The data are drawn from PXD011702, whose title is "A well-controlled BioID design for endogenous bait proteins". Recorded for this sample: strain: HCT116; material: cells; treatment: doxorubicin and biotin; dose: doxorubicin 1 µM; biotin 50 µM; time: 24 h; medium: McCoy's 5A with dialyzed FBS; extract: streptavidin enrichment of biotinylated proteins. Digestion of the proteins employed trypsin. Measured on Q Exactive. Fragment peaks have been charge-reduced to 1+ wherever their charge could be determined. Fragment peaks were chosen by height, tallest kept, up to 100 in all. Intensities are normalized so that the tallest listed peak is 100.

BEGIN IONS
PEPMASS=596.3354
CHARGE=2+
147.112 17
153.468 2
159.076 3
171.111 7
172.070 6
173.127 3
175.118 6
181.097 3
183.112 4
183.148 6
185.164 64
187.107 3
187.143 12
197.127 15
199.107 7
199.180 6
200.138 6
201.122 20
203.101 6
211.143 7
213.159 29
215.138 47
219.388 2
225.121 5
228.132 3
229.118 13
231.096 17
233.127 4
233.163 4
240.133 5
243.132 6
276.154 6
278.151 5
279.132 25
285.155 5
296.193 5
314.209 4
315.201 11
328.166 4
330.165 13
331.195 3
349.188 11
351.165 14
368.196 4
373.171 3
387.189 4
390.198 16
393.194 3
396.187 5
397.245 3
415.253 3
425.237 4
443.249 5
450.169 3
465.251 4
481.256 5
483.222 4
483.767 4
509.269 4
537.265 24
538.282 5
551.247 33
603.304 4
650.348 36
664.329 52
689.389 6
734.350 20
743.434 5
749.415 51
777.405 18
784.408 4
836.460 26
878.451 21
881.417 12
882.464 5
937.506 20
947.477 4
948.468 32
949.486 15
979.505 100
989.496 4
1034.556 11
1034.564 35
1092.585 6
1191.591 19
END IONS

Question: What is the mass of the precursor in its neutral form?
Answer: Neutral mass = 2 × (m/z − 1.00728) = 1190.656 Da.

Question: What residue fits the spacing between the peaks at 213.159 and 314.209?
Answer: The residue mass of threonine (T) is 101.048, which matches the gap of 101.050.

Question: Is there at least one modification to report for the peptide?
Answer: No modifications to list.

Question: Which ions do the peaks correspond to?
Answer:
* 979.505 = y8
* 185.164 = a2
* 749.415 = y6
* 650.348 = y5
* 213.159 = b2
* 537.265 = y4
* 878.451 = y7
* 147.112 = y1
* 390.198 = y3
* 330.165 = internal-TEV
* 276.154 = y2
* 1092.585 = y9
* 296.193 = b3-H2O
* 481.256 = y8-H2O^2
* 538.282 = y9-NH3^2
* 443.249 = b4
* 314.209 = b3
* 425.237 = b4-H2O
* 415.253 = a4
* 373.171 = y3-NH3

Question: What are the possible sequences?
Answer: VLTEVLFNEK
Estimated confidence: near certain

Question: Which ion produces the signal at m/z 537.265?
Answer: The peak at m/z 537.265 is y4: the last 4 residues (FNEK), charge 1+.

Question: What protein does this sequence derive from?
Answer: Eukaryotic translation initiation factor 5 (EIF5, P55010), residues 279 to 288.

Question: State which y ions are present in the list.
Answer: y1, y2, y3, y4, y5, y6, y7, y8 and y9.

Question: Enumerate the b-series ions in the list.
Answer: b2, b3 and b4.